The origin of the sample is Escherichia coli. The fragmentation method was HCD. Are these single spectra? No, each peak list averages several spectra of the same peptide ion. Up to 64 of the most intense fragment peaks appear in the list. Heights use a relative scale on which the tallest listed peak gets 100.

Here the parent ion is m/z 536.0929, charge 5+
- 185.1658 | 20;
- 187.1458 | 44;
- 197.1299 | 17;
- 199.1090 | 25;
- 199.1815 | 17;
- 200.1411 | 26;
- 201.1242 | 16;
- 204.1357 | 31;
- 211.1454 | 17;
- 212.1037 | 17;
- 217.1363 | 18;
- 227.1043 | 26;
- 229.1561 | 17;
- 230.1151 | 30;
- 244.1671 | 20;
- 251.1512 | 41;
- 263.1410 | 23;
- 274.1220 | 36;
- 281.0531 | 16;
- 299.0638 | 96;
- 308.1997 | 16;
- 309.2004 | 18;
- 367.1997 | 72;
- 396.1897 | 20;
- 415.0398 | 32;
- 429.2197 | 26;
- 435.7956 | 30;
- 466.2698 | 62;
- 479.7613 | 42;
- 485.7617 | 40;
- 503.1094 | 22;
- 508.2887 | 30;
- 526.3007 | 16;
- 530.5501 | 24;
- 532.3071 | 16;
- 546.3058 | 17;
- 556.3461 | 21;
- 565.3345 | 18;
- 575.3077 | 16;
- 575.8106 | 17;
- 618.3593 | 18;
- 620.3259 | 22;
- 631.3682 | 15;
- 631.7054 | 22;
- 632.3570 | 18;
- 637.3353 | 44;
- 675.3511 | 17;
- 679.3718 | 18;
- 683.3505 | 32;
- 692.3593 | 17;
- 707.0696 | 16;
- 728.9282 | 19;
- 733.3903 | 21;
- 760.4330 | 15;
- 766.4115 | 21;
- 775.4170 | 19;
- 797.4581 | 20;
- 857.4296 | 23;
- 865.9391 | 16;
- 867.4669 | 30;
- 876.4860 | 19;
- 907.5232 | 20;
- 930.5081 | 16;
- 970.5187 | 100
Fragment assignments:
  970.5187 b8
  367.1997 y3
  466.2698 y4
  251.1512 b2
  485.7617 b8²⁺
  683.3505 b12-H2O²⁺
  204.1357 y2
  867.4669 y8
  429.2197 b7²⁺
  857.4296 b7
  766.4115 y7
  565.3345 y5
  679.3718 y6
  692.3593 b12²⁺
  575.8106 b10-H2O²⁺
What it could be:
* LHTYRDAIPTQSVLTITSNVVYGK: probable, 90%
Modifications: none; Elemental formula: C120H194N32O37; Calculated monoisotopic mass: 2675.4283 Da; Matched intensity: 33%; Bonds covered: 11 of 23; Protein match: Formate acetyltransferase 1 (pflB, P09373); Protein's organism: Escherichia coli; Order not shown by the fragments: L1-H2, T3-A7, P9-S12, V13-I16, G23-K24